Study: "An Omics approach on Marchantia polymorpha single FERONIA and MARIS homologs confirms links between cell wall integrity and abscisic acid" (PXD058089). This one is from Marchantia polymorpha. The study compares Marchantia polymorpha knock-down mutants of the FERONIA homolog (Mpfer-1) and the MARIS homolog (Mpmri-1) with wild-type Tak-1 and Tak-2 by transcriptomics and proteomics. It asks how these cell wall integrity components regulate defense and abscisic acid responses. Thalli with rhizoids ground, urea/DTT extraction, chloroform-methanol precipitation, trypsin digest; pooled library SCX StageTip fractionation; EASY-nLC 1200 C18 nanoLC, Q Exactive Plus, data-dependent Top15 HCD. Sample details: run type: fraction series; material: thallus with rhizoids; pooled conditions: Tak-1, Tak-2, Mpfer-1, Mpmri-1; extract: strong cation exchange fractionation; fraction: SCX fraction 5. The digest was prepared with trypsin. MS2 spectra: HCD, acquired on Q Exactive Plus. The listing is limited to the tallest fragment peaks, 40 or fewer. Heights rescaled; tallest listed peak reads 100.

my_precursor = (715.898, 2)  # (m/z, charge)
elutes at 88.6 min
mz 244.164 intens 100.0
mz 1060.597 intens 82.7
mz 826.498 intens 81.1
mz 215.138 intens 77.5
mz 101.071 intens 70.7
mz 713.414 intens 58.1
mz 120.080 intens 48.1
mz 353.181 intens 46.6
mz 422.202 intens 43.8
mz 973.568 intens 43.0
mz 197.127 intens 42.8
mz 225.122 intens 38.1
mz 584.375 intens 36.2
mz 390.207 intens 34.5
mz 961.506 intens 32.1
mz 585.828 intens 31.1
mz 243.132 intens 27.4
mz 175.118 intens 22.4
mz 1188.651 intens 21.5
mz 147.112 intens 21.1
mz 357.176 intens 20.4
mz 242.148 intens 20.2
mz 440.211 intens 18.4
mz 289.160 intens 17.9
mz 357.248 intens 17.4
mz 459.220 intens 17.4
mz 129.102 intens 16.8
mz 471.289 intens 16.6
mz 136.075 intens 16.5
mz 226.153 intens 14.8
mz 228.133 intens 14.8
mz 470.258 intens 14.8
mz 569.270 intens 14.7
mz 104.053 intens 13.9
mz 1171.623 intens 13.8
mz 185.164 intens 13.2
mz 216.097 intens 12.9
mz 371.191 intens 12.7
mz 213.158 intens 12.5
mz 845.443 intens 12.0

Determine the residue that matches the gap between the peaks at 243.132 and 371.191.
It works out to 128.059, which fits glutamine (Q) (residue mass 128.059).

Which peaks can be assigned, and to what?
y1+ +K at 147.11, y2+ +P at 244.16, y3+ +L at 357.25, y4+ +N at 471.29, y5+ +L at 584.38, y6+ +E at 713.41, y7+ +L at 826.50, y8+ +F at 973.57, y9+ +S at 1060.60, y10+ +Q at 1188.65, b2+ +EL at 243.13, b3+ +Q at 371.19, y1-H2O+ at 129.10, y2-H2O+ at 226.15, y10-NH3+ at 1171.62, y10-H2O++ at 585.83, b2-H2O+ at 225.12, b3-H2O+ at 353.18, b4-H2O+ at 440.21, a2+ at 215.14, QS internal at 216.10, LN internal at 228.13, LQ internal at 242.15, ELN internal at 357.18, LELN internal at 470.26, immonium Q at 101.07, immonium F at 120.08

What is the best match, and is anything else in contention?
ELQSFLELNLPK (secure, 99%)

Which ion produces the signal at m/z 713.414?
That's y6+ at m/z 713.414, in other words the last 6 residues (ELNLPK), charge 1+.